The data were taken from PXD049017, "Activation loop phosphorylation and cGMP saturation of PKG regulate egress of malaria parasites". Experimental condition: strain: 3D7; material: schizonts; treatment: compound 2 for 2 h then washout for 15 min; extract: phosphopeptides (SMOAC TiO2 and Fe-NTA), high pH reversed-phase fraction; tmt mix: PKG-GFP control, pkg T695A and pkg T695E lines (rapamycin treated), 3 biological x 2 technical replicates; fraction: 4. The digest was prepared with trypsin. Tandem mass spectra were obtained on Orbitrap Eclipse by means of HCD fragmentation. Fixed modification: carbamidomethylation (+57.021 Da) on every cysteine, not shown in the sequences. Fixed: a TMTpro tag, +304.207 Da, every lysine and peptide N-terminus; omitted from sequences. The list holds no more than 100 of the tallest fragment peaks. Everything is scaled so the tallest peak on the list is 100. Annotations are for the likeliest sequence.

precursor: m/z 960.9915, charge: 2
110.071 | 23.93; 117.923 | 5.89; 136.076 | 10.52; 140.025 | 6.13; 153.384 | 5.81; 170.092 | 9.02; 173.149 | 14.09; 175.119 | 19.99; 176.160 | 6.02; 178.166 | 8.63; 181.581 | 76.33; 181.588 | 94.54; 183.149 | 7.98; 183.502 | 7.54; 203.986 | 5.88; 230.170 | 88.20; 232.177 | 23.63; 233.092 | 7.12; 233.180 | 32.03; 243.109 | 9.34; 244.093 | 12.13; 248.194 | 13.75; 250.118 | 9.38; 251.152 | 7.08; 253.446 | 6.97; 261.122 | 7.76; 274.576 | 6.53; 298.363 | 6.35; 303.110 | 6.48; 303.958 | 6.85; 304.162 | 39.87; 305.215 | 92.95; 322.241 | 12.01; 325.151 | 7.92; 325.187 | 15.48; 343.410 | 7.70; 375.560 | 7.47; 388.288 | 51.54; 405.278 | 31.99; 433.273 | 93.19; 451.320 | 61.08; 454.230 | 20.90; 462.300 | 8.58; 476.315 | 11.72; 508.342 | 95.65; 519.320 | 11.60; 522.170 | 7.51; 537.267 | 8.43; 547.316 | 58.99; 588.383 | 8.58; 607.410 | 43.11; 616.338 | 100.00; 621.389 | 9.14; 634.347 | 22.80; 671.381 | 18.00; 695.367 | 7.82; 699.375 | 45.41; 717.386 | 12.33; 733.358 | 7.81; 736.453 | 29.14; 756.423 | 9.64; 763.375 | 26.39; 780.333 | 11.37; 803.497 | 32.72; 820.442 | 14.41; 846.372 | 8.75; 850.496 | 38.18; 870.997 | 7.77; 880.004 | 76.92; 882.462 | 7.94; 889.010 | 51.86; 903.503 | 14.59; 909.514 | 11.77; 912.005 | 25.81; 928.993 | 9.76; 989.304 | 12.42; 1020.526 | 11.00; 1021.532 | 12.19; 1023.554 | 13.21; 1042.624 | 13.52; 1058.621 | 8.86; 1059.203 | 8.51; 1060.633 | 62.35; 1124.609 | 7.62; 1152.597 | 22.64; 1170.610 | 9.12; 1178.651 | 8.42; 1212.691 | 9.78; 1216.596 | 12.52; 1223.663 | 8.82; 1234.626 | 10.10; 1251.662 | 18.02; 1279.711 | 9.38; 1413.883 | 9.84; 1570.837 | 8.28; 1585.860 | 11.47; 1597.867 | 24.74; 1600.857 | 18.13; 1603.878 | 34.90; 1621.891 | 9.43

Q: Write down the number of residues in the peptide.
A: Residues: 11.

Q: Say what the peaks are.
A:
y1: 451.320
y2: 508.342
y3: 607.410
y4: 736.453
y5: 850.496
y7: 1060.633
b1: 433.273
b2: 547.316
y7-H2O: 1042.624
b3-H3PO4: 616.338
b4-H3PO4: 763.375
b8-H3PO4: 1216.596
a1: 405.278
a2: 519.320
parent-H3PO4^2: 912.005
parent-CH4SO^2: 928.993
internal PLN: 325.187
internal PLNE: 454.230
cleaved tag: 305.215

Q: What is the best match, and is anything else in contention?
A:
* QNS(+79.97)M(+15.99)PLNEVGK, 0.99

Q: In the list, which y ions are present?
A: y1, y2, y3, y4, y5 and y7.

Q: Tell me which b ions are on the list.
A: b1 and b2.

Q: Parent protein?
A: RAVE complex protein Rav1 C-terminal domain-containing protein (PF3D7_0804500, A0A143ZZV5), residues 5725 to 5735.

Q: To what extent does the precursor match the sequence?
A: The calculated m/z is 960.9909, so the error is +0.6 ppm.